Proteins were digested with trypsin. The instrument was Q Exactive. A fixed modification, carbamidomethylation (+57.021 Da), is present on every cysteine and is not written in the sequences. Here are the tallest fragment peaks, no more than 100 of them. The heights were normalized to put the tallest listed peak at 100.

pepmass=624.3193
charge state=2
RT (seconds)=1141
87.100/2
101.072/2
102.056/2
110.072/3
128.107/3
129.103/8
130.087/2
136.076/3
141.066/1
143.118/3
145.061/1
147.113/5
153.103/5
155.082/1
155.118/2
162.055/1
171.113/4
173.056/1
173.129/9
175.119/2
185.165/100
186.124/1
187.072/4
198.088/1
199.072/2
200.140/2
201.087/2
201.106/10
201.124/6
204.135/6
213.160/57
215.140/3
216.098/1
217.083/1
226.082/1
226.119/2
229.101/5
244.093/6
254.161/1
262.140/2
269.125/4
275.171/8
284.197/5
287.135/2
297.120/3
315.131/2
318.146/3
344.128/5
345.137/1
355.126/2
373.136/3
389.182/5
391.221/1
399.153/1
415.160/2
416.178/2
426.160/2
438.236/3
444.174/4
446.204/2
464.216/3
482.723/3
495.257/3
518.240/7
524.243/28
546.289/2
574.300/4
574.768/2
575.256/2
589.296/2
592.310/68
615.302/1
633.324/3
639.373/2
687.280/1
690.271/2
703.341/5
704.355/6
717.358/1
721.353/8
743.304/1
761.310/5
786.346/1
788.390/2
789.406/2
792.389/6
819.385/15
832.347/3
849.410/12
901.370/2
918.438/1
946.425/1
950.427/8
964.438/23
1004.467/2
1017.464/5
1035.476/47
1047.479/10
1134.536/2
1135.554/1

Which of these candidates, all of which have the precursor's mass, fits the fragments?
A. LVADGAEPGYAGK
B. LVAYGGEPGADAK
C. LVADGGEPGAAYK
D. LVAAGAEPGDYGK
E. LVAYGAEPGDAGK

Result: A, LVADGAEPGYAGK. Matches (b and y ions) = 16 for A, 8 for B, 10 for C, 9 for D and 11 for E.

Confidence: 0.99
Annotated peaks: 147.113 is y1, 204.135 is y2, 275.171 is y3, 438.236 is y4, 495.257 is y5, 592.310 is y6, 721.353 is y7, 792.389 is y8, 849.410 is y9, 964.438 is y10, 482.723 is y10²⁺, 1035.476 is y11, 518.240 is y11²⁺, 1134.536 is y12, 213.160 is b2, 284.197 is b3, 129.103 is y1-H2O, 130.087 is y1-NH3, 186.124 is y2-H2O, 703.341 is y7-H2O, 946.425 is y10-H2O, 1017.464 is y11-H2O, 185.165 is a2, 143.118 is internal VA-CO, 145.061 is internal DG-CO, 155.082 is internal PG, 171.113 is internal VA, 173.056 is internal DG, 187.072 is internal AD, 201.087 is internal AE, 244.093 is internal ADG, 315.131 is internal ADGA, 318.146 is internal PGY, 373.136 is internal DGAE, 389.182 is internal PGYA, 446.204 is internal PGYAG, 102.056 is imm(E), 136.076 is imm(Y), 1135.554 is y12 isotope